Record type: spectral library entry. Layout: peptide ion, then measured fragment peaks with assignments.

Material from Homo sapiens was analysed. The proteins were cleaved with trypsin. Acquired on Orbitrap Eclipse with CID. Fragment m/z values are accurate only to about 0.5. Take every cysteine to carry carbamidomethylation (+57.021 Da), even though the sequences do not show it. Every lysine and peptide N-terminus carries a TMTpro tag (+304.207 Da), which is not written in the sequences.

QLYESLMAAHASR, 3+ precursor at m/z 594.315
235.6: 10 (y4++); 306.7: 10 (y6++)
333.2: 20 (y3); 355.2: 14
362.3: 17; 372.3: 22 (y7++)
419.8: 13 (y8-H2O++ or b4++); 428.8: 10 (y8++)
433.4: 15 (b1); 454.3: 42
463.1: 38; 470.3: 54 (y4)
472.3: 27 (y9++); 479.4: 19
510.9: 64 (b6-H2O++); 519.7: 19 (b6++)
529.0: 21; 536.8: 10 (y10++)
541.4: 72 (y5); 546.3: 64 (b2)
566.4: 21; 576.3: 34 (b7-H2O++)
585.3: 12 (b7++); 612.4: 100 (y6)
709.5: 35 (b3); 724.8: 39 (b10++)
743.4: 94 (y7); 744.4: 12 (y7 isotope)
760.5: 11 (b11++); 804.0: 15 (b12++)
811.7: 11; 812.6: 14
838.5: 32 (b4); 856.5: 15 (y8)
907.5: 56 (b5-H2O); 925.5: 44 (b5)
943.5: 16 (y9); 1038.7: 27 (b6)
1072.6: 9 (y10); 1311.8: 10 (b9)
Probability correct: 99%